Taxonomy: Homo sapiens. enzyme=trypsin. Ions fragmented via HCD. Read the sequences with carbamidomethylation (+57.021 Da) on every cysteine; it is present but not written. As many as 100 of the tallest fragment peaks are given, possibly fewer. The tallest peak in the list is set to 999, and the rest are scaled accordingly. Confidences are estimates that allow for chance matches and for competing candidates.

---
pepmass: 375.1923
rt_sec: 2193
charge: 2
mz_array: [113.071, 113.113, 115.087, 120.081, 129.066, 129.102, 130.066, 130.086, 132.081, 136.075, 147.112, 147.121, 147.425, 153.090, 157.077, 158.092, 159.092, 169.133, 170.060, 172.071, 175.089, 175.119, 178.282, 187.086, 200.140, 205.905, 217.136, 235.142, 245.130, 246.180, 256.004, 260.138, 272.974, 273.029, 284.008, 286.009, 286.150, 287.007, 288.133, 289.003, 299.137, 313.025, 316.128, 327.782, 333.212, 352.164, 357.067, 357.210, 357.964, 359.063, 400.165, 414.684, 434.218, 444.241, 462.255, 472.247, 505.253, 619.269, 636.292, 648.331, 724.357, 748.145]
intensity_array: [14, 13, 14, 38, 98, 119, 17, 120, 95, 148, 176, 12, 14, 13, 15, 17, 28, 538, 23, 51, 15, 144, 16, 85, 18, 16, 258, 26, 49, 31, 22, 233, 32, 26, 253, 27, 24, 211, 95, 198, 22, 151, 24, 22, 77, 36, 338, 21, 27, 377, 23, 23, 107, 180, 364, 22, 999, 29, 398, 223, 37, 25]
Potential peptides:
1. TWESVK (0.99)
Formula: C34H52N8O11
Mass error: -7.3 ppm
Intensity explained: 24%
Cleavages seen: 5 of 5
Source protein: ADP-sugar pyrophosphatase (NUDT5, Q9UKK9)
Protein positions: 45-50
Neutral mass: 748.370 Da
Residues the ladder does not order: none
Assigned peaks:
y1-H2O: 129.102
y1-NH3: 130.086
y1: 147.112
Imm-W: 159.092
y2: 246.180
a2: 260.138
b2: 288.133
y3: 333.212
y4-H2O: 444.241
y4: 462.255
y5: 648.331